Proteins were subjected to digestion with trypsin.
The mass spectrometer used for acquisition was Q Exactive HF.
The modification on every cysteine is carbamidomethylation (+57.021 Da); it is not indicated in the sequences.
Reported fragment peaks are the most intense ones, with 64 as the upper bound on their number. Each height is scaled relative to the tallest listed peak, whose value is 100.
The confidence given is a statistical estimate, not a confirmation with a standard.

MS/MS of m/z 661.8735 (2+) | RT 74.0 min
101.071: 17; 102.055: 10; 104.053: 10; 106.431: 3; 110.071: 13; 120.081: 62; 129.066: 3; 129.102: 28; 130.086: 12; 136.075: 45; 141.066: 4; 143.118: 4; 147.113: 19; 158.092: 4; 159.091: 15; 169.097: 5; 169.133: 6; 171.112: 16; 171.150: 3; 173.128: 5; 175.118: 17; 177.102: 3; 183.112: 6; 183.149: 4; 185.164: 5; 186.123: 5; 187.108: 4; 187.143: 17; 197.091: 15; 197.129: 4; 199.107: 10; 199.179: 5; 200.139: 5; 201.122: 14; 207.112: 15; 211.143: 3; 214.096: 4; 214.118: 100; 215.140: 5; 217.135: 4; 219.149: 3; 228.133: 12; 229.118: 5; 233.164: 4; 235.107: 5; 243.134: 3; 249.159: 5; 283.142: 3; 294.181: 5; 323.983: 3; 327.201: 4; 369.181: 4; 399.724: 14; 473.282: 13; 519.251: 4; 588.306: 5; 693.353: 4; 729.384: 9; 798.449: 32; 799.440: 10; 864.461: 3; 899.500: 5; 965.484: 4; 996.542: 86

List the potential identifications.
VNIPTPLDALNR (prob. 99%)

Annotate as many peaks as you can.
y1-NH3 158.092
y1 175.118
a2 186.123
b2-NH3 197.091
b2 214.118
b3 327.201
y7++ 399.724
y4 473.282
y5 588.306
y7 798.449
y8 899.500
y9 996.542

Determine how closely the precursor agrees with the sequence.
By calculation the m/z is 661.8750, which means an error of -2.2 ppm.

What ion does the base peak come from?
m/z 214.118 is assigned as b2, that is, the first 2 residues (VN), charge 1+.

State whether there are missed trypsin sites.
No.

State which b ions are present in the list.
b2 and b3.